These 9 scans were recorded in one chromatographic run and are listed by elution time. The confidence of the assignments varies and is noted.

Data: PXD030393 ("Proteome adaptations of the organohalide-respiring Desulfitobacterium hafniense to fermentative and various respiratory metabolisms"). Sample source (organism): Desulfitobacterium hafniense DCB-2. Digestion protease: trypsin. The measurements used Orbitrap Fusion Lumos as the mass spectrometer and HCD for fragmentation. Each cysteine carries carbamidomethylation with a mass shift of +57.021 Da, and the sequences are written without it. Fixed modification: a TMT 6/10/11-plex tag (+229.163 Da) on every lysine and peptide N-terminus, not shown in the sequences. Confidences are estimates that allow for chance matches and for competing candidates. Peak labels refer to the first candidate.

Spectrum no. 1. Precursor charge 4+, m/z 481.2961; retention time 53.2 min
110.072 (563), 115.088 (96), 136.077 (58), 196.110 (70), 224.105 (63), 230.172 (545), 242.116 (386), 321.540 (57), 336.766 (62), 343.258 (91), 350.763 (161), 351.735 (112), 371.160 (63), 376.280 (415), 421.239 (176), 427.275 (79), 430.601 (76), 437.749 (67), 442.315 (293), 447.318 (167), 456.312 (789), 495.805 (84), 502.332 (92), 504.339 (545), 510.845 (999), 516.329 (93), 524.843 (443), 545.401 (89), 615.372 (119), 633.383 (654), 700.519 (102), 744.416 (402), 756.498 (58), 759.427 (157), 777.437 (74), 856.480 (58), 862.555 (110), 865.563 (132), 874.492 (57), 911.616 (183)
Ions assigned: 376.280 y1 +K, 447.318 y2 +A, 504.339 y3 +G, 633.383 y4 +E, 874.492 y6 +P[+15.9949]Q, 437.749 y6^2+, 343.258 b1 +L, 700.519 b2 +K, 350.763 b2^2+, 911.616 b4 +PN, 456.312 b4^2+, 524.843 b5^2+ +H, 430.601 b7^3+ +P[+15.9949]Q, 615.372 y4-18, 744.416 y5-17, 856.480 y6-18, 516.329 b5-17^2+, 242.116 internal-P[+15.9949]Q, 371.160 internal-P[+15.9949]QE, 110.072 immonium H, 230.172 cleaved tag
Interpretation: LKPNHP[+15.9949]QEGAK
Confidence: low, 60%
Precursor neutral mass: 1921.155 Da

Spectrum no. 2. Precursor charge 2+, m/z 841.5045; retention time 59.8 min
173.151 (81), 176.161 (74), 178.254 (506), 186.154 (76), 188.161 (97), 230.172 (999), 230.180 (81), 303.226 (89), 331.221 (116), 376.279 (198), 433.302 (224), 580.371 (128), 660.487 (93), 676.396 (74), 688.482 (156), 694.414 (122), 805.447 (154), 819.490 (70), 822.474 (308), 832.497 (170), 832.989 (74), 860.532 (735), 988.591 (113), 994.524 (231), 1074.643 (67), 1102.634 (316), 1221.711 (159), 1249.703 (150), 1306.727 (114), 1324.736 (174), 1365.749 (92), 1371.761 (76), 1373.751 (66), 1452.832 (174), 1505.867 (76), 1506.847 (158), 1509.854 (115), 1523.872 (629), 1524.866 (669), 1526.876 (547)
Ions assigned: 376.279 y1 +K, 433.302 y2 +G, 580.371 y3 +F, 694.414 y4 +N, 822.474 y5 +Q, 994.524 y7 +GD, 676.396 y8^2+ +K, 331.221 b1 +T, 688.482 b2 +K, 860.532 b4 +GD, 988.591 b5 +Q, 1102.634 b6 +N, 1249.703 b7 +F, 1306.727 b8 +G, 805.447 y5-17, 303.226 a1, 660.487 a2, 1074.643 a6, 1221.711 a7, 832.497 p-18^2+, 832.989 p-17^2+, 230.172 cleaved tag
Interpretation: TKGDQNFGK
Confidence: high, 99%
Mods: only the fixed ones | Matched intensity: 56% | Precursor neutral mass: 1680.994 Da | Termini: one end was not made by the enzyme | Residues the ladder does not order: G3-D4

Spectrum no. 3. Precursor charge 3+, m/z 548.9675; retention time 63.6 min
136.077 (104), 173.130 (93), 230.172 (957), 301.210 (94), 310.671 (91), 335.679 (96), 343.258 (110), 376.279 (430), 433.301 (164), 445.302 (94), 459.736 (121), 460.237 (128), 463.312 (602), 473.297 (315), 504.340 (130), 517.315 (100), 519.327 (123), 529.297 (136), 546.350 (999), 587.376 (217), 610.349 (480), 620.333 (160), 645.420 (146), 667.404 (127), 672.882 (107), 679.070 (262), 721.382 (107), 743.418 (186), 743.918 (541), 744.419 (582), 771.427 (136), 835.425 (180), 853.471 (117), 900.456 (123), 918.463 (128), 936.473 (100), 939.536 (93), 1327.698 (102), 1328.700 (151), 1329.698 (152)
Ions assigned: 376.279 y1 +K, 463.312 y2 +S, 610.349 y3 +M[+15.9949], 343.258 b1 +L, 620.333 b3 +NM[+31.9898], 721.382 b4 +T, 835.425 b5 +N, 936.473 b6 +T, 445.302 y2-18, 546.350 y3-64, 645.420 y4-64, 918.463 b6-18, 230.172 cleaved tag
Interpretation: LNM[+31.9898]TNTVM[+15.9949]SK
Confidence: fairly high, 90%
Mods: dioxidation on M3 and oxidation on M8 | Matched intensity: 49% | Precursor neutral mass: 1643.881 Da | Residues the ladder does not order: N2-M3

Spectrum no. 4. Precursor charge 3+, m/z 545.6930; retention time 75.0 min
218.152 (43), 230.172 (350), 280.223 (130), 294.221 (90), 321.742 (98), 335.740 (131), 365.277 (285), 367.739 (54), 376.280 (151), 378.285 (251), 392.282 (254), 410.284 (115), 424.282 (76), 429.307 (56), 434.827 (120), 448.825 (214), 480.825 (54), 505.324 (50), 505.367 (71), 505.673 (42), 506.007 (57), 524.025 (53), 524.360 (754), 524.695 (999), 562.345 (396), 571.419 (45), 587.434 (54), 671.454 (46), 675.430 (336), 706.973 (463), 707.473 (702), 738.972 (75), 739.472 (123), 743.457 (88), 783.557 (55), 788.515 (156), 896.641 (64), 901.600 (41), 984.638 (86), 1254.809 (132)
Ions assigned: 376.280 y1 +K, 562.345 y3 +EG, 675.430 y4 +L, 788.515 y5 +I, 901.600 y6 +L, 587.434 b1 +K, 294.221 b1^2+, 367.739 b2^2+ +M[+15.9949], 424.282 b3^2+ +L, 480.825 b4^2+ +I, 984.638 y7-64, 783.557 b3-64, 896.641 b4-64, 524.360 p-64^3+, 230.172 cleaved tag, 524.695 p-64^3+ iso1
Interpretation: KM[+15.9949]LILEGK
Confidence: fairly high, 95%
Mods: oxidation on M2 | Matched intensity: 50% | Precursor neutral mass: 1634.057 Da | Termini: one end was not made by the enzyme | Residues the ladder does not order: E6-G7

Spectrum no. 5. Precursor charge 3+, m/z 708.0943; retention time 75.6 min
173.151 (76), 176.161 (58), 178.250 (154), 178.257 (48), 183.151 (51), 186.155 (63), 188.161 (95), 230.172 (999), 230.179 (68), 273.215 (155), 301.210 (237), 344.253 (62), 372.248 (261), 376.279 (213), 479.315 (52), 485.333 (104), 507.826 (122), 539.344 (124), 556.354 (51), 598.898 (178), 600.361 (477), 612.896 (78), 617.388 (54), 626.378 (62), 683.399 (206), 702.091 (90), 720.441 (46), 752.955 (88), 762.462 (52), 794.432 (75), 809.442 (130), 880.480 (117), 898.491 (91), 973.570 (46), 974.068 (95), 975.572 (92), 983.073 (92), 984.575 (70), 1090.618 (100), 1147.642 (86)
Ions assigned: none made
Interpretation: none found
Precursor neutral mass: 2121.261 Da

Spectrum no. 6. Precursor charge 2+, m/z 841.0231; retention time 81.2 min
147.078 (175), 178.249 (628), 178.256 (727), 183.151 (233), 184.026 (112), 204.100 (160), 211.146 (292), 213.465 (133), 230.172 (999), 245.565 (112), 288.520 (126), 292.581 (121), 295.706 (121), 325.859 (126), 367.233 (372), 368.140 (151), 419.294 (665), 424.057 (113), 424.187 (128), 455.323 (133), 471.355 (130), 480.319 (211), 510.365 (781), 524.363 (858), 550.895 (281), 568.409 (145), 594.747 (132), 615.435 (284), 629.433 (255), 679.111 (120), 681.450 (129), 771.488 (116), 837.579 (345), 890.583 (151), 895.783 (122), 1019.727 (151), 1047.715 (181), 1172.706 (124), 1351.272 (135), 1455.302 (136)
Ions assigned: 147.078 y1 +Q, 204.100 y2 +G, 424.187 y4 +YG, 367.233 b1 +H, 480.319 b2 +I, 837.579 b3 +K, 1047.715 b5 +PL, 524.363 b5^2+, 629.433 b7^2+ +PI, 1019.727 a5, 568.409 internal-IKP, 230.172 cleaved tag
Interpretation: HIKPLPIYGGQ
Confidence: high, 99%
Mods: only the fixed ones | Matched intensity: 38% | Precursor neutral mass: 1680.032 Da | Termini: one end was not made by the enzyme | Residues the ladder does not order: P4-L5, P6-I7, Y8-G9

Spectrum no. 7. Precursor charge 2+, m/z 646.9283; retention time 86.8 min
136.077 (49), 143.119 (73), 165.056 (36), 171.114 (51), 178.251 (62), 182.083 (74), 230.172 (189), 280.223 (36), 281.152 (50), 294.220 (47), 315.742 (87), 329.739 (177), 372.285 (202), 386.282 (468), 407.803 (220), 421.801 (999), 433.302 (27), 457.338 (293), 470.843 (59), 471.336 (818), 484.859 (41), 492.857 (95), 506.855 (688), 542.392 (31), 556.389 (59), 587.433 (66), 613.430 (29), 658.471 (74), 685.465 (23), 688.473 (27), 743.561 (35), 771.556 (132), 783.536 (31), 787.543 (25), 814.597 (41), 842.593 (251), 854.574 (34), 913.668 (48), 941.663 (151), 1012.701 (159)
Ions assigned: 182.083 y1 +Y, 281.152 y2 +V, 587.433 b1 +K, 658.471 b2 +A, 771.556 b3 +L, 842.593 b4 +A, 421.801 b4^2+, 941.663 b5 +V, 471.336 b5^2+, 1012.701 b6 +A, 506.855 b6^2+, 556.389 b7^2+ +V, 743.561 a3, 814.597 a4, 913.668 a5, 143.119 internal-AV-28, 171.114 internal-AV, 136.077 immonium Y, 230.172 cleaved tag
Interpretation: KALAVAVY
Confidence: high, 99%
Mods: only the fixed ones | Matched intensity: 66% | Precursor neutral mass: 1291.842 Da | Termini: one end was not made by the enzyme | Residues the ladder does not order: none

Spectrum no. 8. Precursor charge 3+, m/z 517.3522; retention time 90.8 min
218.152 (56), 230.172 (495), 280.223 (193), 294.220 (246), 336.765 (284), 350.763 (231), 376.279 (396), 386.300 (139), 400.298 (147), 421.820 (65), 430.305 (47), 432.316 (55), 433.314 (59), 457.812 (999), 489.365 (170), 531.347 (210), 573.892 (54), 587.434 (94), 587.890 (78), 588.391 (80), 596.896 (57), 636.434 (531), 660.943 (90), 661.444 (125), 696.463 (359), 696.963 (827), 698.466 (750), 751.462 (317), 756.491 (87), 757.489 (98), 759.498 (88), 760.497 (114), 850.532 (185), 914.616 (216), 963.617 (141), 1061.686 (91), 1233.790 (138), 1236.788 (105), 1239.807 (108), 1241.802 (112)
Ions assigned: 376.279 y1 +K, 489.365 y2 +I, 636.434 y3 +F, 751.462 y4 +D, 850.532 y5 +V, 963.617 y6 +I, 587.434 b1 +K, 294.220 b1^2+, 350.763 b2^2+ +I, 400.298 b3^2+ +V, 914.616 b4 +D, 457.812 b4^2+, 1061.686 b5 +F, 531.347 b5^2+, 587.890 b6^2+ +I, 230.172 cleaved tag, 588.391 b6^2+ iso1
Interpretation: KIVDFIK
Confidence: high, 99%
Mods: only the fixed ones | Matched intensity: 54% | Precursor neutral mass: 1549.035 Da | Termini: one end was not made by the enzyme | Residues the ladder does not order: none

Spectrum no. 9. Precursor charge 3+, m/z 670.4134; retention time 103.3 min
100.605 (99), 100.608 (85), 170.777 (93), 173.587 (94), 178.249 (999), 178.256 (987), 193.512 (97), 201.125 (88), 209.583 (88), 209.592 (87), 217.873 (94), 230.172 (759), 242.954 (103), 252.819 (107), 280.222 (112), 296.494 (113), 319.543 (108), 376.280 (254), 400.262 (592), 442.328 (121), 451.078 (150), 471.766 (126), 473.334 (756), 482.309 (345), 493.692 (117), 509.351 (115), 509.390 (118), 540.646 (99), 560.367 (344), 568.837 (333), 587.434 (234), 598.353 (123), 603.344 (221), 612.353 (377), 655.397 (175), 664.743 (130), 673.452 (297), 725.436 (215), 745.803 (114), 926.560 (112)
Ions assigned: 376.280 y1 +K, 473.334 y2 +P, 560.367 y3 +S, 673.452 y4 +L, 587.434 b1 +K, 400.262 b3^2+ +PD, 568.837 b5^2+ +FW[+3.9949], 612.353 b6^2+ +S, 725.436 b8^2+ +IL, 603.344 b6-18^2+, 664.743 p-17^3+, 230.172 cleaved tag
Interpretation: KPDFW[+3.9949]SILSPK
Confidence: fairly high, 90%
Mods: oxidation to kynurenine on W5 | Matched intensity: 47% | Precursor neutral mass: 2008.218 Da | Residues the ladder does not order: P2-D3, F4-W5